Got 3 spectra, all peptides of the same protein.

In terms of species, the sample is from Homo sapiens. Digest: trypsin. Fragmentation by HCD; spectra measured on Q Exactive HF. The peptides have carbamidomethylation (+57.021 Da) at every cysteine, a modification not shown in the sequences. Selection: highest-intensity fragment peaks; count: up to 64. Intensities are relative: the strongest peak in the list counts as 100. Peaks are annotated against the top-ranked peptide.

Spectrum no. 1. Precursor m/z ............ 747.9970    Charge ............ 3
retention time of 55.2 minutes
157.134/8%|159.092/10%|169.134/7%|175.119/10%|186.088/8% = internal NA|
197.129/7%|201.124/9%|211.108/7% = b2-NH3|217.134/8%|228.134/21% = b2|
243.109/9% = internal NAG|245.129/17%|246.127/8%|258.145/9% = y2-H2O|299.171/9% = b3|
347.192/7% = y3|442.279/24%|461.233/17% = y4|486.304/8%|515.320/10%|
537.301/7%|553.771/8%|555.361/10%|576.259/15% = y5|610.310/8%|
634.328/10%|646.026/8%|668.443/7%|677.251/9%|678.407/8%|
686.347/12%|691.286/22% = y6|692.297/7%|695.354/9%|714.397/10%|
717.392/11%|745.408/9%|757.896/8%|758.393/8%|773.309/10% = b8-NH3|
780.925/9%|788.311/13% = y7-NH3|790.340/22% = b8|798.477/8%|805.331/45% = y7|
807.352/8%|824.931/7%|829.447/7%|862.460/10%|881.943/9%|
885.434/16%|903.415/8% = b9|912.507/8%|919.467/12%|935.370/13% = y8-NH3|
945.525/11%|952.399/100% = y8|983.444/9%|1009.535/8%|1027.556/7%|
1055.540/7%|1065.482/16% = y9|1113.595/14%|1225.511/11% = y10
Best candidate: INAGFGDDLNCIFNDDNAEK, probability 99%

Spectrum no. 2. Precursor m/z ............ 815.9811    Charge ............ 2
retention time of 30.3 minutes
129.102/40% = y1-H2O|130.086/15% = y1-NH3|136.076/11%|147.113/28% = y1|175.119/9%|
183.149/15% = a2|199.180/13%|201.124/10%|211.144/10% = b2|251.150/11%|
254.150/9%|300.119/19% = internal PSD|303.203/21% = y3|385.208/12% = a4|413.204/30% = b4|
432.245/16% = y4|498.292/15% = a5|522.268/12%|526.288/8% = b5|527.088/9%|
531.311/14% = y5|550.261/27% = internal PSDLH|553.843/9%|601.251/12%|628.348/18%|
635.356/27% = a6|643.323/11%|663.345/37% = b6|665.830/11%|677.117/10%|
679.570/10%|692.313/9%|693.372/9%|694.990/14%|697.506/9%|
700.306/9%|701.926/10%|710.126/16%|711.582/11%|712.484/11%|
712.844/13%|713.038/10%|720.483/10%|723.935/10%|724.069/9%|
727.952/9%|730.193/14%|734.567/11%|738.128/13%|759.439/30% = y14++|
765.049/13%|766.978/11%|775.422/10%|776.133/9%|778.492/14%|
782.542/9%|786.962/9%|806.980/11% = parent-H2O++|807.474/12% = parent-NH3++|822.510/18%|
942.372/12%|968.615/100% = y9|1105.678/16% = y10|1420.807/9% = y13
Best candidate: LPSDLHPIKVVEGVK, probability 99%

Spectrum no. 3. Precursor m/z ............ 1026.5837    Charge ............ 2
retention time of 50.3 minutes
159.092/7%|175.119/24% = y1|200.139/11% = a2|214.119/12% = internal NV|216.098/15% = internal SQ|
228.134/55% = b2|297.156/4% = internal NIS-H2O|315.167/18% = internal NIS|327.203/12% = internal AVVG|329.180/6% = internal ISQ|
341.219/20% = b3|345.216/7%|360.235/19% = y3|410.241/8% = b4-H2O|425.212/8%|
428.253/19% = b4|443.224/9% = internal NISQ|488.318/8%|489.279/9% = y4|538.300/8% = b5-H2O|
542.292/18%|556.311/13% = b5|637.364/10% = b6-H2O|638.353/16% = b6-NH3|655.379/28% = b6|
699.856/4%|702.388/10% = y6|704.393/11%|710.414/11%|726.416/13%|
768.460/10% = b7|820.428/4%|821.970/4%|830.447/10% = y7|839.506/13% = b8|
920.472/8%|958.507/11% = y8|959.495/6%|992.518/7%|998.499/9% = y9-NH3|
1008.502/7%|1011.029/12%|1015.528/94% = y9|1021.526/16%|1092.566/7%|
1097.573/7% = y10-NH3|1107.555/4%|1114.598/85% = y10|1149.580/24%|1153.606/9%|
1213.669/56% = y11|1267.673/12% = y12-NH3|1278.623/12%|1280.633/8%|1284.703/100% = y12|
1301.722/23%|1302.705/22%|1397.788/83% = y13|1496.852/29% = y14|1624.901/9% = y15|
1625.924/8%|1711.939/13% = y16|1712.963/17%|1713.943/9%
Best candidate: INISQVIAVVGQQNVEGKR, probability 99%

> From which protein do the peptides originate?
DNA-directed RNA polymerase II subunit RPB1 (POLR2A, P24928).